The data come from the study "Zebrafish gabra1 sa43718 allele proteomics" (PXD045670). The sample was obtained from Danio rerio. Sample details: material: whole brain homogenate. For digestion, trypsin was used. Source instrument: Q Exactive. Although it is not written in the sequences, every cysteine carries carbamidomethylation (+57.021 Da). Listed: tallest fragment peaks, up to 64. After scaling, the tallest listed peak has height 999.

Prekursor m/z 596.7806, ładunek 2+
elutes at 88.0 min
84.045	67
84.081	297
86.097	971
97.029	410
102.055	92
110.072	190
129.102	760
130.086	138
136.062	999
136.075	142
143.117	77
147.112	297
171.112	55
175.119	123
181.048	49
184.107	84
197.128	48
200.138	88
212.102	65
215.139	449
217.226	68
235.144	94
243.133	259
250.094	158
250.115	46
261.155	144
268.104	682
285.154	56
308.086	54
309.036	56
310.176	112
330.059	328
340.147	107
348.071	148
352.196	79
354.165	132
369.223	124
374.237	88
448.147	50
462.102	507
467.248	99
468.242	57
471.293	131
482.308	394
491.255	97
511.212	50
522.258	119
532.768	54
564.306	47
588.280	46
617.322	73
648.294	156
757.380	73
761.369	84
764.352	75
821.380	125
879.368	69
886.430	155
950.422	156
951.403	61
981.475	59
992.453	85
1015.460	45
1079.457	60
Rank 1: IEEGM(+15.99)DQINK [almost certain]
PTMs: oxidation on M5
Theoretical neutral mass: 1191.5442 Da
Explained intensity: 39%
Backbone bonds with an ion: 8 of 9
Neutral mass: 1191.547 Da
Peak labels:
147.112  y(1)
261.155  y(2)
374.237  y(3)
617.322  y(5)
764.352  y(6)
821.380  y(7)
950.422  y(8)
1079.457  y(9)
243.133  b(2)
129.102  y(1)-H2O
130.086  y(1)-NH3
757.380  y(7)-CH4SO
1015.460  y(9)-CH4SO
354.165  b(3)-H2O
215.139  a(2)
448.147  GM(+15.99)DQ internal
84.045  E-H2O immonium
84.081  K-NH3 immonium
86.097  L/I immonium
102.055  E immonium